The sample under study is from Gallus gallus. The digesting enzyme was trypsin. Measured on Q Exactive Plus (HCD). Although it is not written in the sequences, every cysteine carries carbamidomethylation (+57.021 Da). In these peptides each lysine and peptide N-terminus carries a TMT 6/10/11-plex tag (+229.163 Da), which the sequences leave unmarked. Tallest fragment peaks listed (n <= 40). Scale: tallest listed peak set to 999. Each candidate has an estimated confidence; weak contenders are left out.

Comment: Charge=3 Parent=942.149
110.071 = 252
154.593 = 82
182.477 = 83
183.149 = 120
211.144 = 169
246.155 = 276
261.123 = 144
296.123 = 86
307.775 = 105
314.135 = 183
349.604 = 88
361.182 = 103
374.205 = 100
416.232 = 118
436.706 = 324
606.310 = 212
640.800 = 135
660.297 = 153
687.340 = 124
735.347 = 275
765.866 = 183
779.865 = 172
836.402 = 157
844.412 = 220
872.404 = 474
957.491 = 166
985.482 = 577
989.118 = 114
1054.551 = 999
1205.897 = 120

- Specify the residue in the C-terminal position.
  R, that is, arginine.

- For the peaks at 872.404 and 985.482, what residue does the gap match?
  The residue matching the gap of 113.078 is leucine or isoleucine (L/I), residue mass 113.084.

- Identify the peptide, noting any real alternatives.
  FNDEHIPESPYLVPIIAPSDDAR
Chance of being right: 0.99
Not ruled out: nothing close

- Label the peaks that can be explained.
  246.155 [y2], 361.182 [y3], 660.297 [y6], 844.412 [y8], 957.491 [y9], 1054.551 [y10], 606.310 [b3], 735.347 [b4], 872.404 [b5], 436.706 [b5^2], 985.482 [b6], 779.865 [b11^2], 836.402 [b12^2], 640.800 [b9-18^2], 183.149 [internal IP-28], 211.144 [internal IP], 261.123 [internal PY], 296.123 [internal PES-18], 314.135 [internal PES], 374.205 [internal PYL], 110.071 [immonium H]

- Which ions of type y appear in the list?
  y2, y3, y6, y8, y9 and y10.

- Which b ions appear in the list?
  b3, b4, b5, b6, b11 and b12.

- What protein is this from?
  Filamin B (FLNB, A0A1D5NYG3), residues 2316 to 2338 (other genes whose proteins hold it: 1).

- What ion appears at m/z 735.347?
  The peak at m/z 735.347 belongs to b4, i.e. the first 4 residues (FNDE), charge 1+.